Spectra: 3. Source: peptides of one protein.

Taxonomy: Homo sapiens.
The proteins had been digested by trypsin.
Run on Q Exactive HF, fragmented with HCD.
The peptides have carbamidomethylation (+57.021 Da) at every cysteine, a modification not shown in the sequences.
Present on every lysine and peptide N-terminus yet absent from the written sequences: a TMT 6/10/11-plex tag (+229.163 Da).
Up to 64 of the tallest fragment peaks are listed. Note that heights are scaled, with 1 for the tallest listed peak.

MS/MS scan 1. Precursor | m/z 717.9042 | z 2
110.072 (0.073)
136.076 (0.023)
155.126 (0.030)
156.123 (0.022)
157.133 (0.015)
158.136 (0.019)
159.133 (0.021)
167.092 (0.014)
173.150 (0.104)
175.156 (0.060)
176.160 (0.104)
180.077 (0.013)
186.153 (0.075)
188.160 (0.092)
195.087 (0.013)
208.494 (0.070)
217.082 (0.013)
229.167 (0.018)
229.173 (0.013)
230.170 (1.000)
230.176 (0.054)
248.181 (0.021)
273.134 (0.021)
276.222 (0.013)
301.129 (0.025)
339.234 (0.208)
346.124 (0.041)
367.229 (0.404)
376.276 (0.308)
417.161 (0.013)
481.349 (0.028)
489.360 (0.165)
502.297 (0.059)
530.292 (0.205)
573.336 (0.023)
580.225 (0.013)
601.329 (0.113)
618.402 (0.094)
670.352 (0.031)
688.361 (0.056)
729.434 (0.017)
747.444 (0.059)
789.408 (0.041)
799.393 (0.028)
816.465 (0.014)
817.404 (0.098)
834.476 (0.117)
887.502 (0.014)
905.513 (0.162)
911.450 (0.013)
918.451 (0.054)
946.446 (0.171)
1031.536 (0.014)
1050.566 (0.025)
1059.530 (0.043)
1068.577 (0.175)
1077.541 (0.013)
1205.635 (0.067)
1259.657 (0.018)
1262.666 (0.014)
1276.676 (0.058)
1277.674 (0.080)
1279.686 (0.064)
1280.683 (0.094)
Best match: HYASEEIK, 99%
Fragment assignments: imm. H 110.072; imm. Y 136.076; internal SE 217.082; intact tag 230.170; a1 339.234; internal SEE 346.124; b1 367.229; y1 376.276; internal ASEE 417.161; y2 489.360; a2 502.297; b2 530.292; a3 573.336; b3 601.329; y3 618.402; b4-H2O 670.352; b4 688.361; y4-H2O 729.434; y4 747.444; a5 789.408; b5-H2O 799.393; y5-H2O 816.465; b5 817.404; y5 834.476; y6-H2O 887.502; y6 905.513; a6 918.451; b6 946.446; a7 1031.536; y7-H2O 1050.566; b7 1059.530; y7 1068.577

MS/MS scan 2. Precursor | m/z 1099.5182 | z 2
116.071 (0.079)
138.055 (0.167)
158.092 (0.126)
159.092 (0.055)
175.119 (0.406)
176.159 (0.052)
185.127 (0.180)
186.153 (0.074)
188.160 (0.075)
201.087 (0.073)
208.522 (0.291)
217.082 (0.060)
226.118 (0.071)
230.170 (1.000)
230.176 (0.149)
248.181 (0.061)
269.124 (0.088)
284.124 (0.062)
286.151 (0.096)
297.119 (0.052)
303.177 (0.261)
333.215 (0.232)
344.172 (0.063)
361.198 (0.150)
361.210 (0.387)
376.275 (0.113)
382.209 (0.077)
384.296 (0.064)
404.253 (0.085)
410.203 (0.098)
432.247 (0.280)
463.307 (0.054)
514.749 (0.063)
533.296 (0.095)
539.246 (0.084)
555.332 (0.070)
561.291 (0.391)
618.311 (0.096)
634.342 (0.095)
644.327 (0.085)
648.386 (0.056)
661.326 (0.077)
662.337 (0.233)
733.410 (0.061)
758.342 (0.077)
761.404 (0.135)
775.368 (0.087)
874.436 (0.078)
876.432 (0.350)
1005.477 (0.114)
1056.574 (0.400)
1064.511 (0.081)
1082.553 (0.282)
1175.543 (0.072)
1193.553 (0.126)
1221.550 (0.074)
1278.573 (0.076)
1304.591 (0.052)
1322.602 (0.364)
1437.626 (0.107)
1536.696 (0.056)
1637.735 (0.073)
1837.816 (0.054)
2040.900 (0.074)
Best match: MAETVDTSEMVNGATEQR, 99%
Fragment assignments: y1-NH3 158.092; y1 175.119; internal AE 201.087; internal DT 217.082; intact tag 230.170; y2-NH3 286.151; y2 303.177; a1 333.215; b1 361.210; a2 404.253; b2 432.247; a3 533.296; b3 561.291; a4 634.342; b4-H2O 644.327; y6 661.326; b4 662.337; a5 733.410; y7-NH3 758.342; b5 761.404; y7 775.368; y8 874.436; b6 876.432; y9 1005.477; b8 1064.511; b9-H2O 1175.543; b9 1193.553; y11 1221.550; y12-H2O 1304.591; y12 1322.602; y13 1437.626; y14 1536.696; y15 1637.735; y17 1837.816

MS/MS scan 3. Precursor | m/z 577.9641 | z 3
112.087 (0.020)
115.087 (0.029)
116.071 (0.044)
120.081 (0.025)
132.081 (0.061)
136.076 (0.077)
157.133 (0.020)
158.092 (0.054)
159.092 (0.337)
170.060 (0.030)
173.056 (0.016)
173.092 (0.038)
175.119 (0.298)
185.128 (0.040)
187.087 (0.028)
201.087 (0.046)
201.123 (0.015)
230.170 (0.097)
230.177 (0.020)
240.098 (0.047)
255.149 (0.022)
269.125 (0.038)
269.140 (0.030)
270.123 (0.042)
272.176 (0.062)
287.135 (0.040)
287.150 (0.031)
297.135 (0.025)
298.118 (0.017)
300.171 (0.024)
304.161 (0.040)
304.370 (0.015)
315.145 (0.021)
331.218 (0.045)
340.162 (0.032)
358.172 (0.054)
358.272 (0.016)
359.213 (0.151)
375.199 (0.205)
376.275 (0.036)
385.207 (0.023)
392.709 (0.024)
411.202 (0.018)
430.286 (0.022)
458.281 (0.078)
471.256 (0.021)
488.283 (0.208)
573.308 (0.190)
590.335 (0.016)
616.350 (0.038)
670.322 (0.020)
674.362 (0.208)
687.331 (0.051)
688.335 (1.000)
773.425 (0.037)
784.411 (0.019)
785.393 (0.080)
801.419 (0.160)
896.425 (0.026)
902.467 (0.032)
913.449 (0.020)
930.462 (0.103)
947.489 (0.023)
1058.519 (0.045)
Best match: EVDDLEQWIAER, 99%
Fragment assignments: imm. R-NH3 112.087; internal IA-CO 157.133; y1-NH3 158.092; imm. W 159.092; internal AE-CO 173.092; y1 175.119; internal IA 185.128; internal AE 201.087; intact tag 230.170; internal WI-CO 272.176; y2-NH3 287.135; internal QW-CO 287.150; internal WI 300.171; y2 304.161; internal QW 315.145; a1 331.218; y3-NH3 358.172; b1 359.213; y3 375.199; y6-H2O++ 392.709; a2 430.286; b2 458.281; y4-NH3 471.256; y4 488.283; b3 573.308; b4-H2O 670.322; y5 674.362; y11++ 687.331; b4 688.335; a5 773.425; y6-H2O 784.411; y6-NH3 785.393; b5 801.419; a6 902.467; y7-H2O 913.449; b6 930.462; b7 1058.519

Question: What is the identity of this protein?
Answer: Spectrin beta chain, non-erythrocytic 1 (SPTBN1, Q01082).